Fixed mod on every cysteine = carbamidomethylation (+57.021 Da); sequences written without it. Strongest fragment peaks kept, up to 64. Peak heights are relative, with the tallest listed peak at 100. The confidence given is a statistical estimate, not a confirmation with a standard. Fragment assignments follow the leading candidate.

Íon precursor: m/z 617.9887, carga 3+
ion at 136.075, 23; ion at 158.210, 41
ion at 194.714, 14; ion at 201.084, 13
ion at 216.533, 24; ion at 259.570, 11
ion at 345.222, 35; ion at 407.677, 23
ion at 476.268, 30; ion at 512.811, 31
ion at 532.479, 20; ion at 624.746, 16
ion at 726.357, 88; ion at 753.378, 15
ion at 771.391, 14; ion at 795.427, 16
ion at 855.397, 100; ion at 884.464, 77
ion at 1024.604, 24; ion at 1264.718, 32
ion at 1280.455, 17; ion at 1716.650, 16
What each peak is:
m/z 855.40: y7
m/z 726.36: y6
m/z 884.46: b8
m/z 345.22: y3
m/z 476.27: y4
m/z 136.08: immonium Y
m/z 753.38: b7-H2O
m/z 771.39: b7
Proposed sequence: AIEKVDDLLESYMGIR
Chance of being right: 90%
Other possibilities: -
Precursor mass error: -0.3 ppm
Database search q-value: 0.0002
Source protein: PDZ domain-containing protein GIPC1 (GIPC1, O14908)
Protein positions: 264-279
Species: Homo sapiens
Residues the ladder does not order: A1-D7, S11-Y12, G14-R16

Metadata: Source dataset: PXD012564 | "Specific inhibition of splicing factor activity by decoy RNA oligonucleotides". Taxonomy: Homo sapiens. Sample details: strain: HEK293; material: nuclear extract; extract: biotinylated RNA oligonucleotide pull-down. The protein sample was treated with trypsin for digestion. What were the spectra measured on? Q Exactive. The peak lists were processed by MaxQuant, which moves fragments of known charge to their 1+ m/z.